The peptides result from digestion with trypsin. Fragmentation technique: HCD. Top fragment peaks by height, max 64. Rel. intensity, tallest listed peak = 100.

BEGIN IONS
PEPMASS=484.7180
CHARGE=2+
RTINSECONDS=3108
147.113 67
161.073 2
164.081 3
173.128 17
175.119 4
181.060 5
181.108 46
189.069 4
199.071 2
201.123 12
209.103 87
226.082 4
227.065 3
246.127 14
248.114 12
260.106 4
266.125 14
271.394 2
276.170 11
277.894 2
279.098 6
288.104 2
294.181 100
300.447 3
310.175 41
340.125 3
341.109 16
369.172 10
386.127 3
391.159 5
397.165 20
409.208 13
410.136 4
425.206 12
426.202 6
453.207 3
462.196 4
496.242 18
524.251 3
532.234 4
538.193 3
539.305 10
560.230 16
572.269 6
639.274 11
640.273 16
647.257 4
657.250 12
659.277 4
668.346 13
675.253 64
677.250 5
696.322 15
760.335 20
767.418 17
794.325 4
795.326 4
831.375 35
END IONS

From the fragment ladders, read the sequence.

With m/z 484.7180 and charge 2+, the precursor has a neutral mass of 967.421 Da.

y ions in order from the C-terminus, measured from water plus a proton (19.018):
y1 147.113: +128.095 = K
y2 294.181: +147.068 = F
y3 409.208: +115.027 = D
y4 572.269: +163.061 = Y
y6 760.335: +188.066 = a gap that fits G + M, or S + T (order open)
y7 831.375: +71.040 = A
Mass difference, last y ion to MH+: 137.05 = H

The b-ion series, read from the N-terminus, with a start of 1.007 (one proton):
b2 209.103: +208.096 = a gap that fits A + H (order open)
b3 266.125: +57.022 = G
b4 397.165: +131.040 = M
b5 560.230: +163.065 = Y
b6 675.253: +115.023 = D
From the final b ion to the whole peptide (MH+ minus water): 275.17 = a gap that fits F + K (order open)

So the match is HAGMYDFK, and its mass works out to 967.422 Da.

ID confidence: 99%
Assignments:
m/z 147.113: y1
m/z 294.181: y2
m/z 409.208: y3
m/z 572.269: y4
m/z 760.335: y6
m/z 831.375: y7
m/z 209.103: b2
m/z 266.125: b3
m/z 397.165: b4
m/z 560.230: b5
m/z 675.253: b6
m/z 276.170: y2-18
m/z 248.114: b3-18
m/z 657.250: b6-18
m/z 181.108: a2
m/z 369.172: a4
m/z 532.234: a5
m/z 647.257: a6
m/z 161.073: internal GM-28
m/z 189.069: internal GM
m/z 260.106: internal AGM
m/z 279.098: internal YD
m/z 410.136: internal MYD